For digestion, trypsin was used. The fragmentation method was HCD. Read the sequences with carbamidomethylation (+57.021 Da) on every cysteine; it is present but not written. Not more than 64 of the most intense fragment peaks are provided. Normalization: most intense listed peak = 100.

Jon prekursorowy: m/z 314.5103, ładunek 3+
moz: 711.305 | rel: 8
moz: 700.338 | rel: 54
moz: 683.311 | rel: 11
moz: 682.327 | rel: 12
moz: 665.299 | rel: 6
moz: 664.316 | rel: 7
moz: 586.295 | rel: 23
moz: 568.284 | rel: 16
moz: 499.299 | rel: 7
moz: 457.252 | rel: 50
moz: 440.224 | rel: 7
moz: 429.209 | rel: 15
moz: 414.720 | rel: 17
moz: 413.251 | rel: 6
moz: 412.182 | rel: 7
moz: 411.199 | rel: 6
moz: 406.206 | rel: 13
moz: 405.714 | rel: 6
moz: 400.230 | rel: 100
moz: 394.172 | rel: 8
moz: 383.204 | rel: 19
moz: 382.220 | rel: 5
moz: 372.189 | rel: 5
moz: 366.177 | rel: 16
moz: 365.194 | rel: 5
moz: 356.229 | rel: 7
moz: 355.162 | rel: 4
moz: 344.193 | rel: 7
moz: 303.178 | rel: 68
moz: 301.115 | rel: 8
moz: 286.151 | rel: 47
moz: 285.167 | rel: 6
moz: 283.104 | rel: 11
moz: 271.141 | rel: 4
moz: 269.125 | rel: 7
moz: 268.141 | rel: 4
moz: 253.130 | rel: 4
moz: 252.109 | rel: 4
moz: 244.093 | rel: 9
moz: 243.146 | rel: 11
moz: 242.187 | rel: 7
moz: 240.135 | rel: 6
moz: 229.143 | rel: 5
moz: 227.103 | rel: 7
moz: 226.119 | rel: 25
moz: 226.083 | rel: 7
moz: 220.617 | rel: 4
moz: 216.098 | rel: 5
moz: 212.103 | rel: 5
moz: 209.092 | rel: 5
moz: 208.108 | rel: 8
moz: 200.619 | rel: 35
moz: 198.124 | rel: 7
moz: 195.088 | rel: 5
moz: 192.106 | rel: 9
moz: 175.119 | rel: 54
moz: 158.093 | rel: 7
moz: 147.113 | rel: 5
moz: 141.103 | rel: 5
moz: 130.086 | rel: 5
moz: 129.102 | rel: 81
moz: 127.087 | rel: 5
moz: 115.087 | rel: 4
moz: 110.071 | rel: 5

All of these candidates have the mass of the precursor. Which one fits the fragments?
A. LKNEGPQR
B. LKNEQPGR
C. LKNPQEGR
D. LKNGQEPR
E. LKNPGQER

Option A.

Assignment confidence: 0.99
Annotation:
y1 175.12
y2 303.18
y3 400.23
y3++ 200.62
y4 457.25
y5 586.30
y6 700.34
y7++ 414.72
b2 242.19
b3 356.23
y1-NH3 158.09
y2-H2O 285.17
y2-NH3 286.15
y3-H2O 382.22
y3-NH3 383.20
y3-NH3++ 192.11
y4-NH3 440.22
y4-NH3++ 220.62
y5-H2O 568.28
y6-H2O 682.33
y6-NH3 683.31
y7-H2O++ 405.71
y7-NH3++ 406.21
int(PQ-CO) 198.12
int(NE-CO) 216.10
int(NE-H2O) 226.08
int(PQ) 226.12
int(KN) 243.15
int(NE) 244.09
int(NEG-H2O) 283.10
int(NEG) 301.12
int(KNE) 372.19
int(EGPQ) 412.18
int(KNEG) 429.21